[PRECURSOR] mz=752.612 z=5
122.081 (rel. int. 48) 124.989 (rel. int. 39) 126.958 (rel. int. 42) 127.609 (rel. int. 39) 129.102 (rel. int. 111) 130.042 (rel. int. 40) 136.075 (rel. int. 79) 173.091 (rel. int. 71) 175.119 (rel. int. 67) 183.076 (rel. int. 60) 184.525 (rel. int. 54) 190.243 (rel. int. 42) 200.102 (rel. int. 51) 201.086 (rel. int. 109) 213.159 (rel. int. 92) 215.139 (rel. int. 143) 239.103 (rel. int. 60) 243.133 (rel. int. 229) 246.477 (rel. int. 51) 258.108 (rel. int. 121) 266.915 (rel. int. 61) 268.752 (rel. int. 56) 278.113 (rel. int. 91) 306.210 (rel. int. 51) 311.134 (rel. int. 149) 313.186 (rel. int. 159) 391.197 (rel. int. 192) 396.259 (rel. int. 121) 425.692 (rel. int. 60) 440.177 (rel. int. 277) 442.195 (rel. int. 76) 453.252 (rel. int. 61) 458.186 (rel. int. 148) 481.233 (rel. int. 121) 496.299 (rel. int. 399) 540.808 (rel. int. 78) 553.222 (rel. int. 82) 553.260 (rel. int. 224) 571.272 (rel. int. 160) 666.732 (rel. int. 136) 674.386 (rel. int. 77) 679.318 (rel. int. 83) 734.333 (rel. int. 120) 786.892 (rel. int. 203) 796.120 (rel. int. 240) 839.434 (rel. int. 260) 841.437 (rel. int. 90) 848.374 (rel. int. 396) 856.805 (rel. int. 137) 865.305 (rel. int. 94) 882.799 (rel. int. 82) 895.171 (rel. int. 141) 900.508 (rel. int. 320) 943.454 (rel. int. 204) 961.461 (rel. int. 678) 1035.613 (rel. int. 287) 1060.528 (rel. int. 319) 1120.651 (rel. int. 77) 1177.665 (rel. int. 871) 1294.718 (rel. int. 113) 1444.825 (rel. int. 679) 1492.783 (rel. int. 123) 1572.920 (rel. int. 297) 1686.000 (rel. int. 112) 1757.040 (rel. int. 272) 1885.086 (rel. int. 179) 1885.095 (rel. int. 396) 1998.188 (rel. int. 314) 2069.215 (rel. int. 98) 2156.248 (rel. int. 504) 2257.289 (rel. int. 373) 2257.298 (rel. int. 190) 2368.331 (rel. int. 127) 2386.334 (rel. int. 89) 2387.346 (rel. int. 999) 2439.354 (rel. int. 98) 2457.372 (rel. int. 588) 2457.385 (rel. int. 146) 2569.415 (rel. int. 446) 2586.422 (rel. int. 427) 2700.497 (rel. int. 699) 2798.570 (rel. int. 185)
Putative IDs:
#1 EAQEIYNIVLEAETSAIQAIKPGIPLKDIDHIAR, probability 0.99
Molecular formula: C168H276N44O53 | Intensity explained: 65% | Bond coverage: 25 of 33 | Stretches of unproven order: E1-A2, Q3-E4, G23-I24, L26-K27, D28-D30, H31-A33
Peak identities: 136.075 [Y immonium]; 173.091 [a2]; 175.119 [y1]; 183.076 [b2-H2O]; 200.102 [internal-AQ]; 201.086 [b2]; 213.159 [internal-IV]; 215.139 [internal-EI-CO]; 243.133 [internal-EI]; 258.108 [internal-QE]; 278.113 [internal-YN]; 311.134 [b3-H2O]; 313.186 [internal-AIQ]; 391.197 [internal-IYN]; 396.259 [internal-IKPG]; 440.177 [b4-H2O]; 458.186 [b4]; 496.299 [y4]; 540.808 [y9++]; 553.260 [b5-H2O]; 571.272 [b5]; 666.732 [y18+++]; 674.386 [y12++]; 734.333 [b6]; 796.120 [y22+++]; 839.434 [y7]; 848.374 [b7]; 900.508 [y25+++]; 943.454 [b8-H2O]; 961.461 [b8]; 1060.528 [b9]; 1177.665 [y10]; 1444.825 [y13]; 1572.920 [y14]; 1686.000 [y15]; 1757.040 [y16]; 1885.095 [y17]; 1998.188 [y18]; 2069.215 [y19]; 2156.248 [y20]; 2257.298 [y21]; 2368.331 [y22-H2O]; 2386.334 [y22]; 2439.354 [y23-H2O]; 2457.385 [y23]; 2586.422 [y24]; 2798.570 [y26]

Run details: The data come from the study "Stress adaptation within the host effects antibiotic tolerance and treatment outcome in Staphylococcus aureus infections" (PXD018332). The sample comes from Staphylococcus aureus. Experimental condition: extract: insoluble protein fraction, trypsin digest. The peptides result from digestion with trypsin. The mass spectrometer was Q Exactive.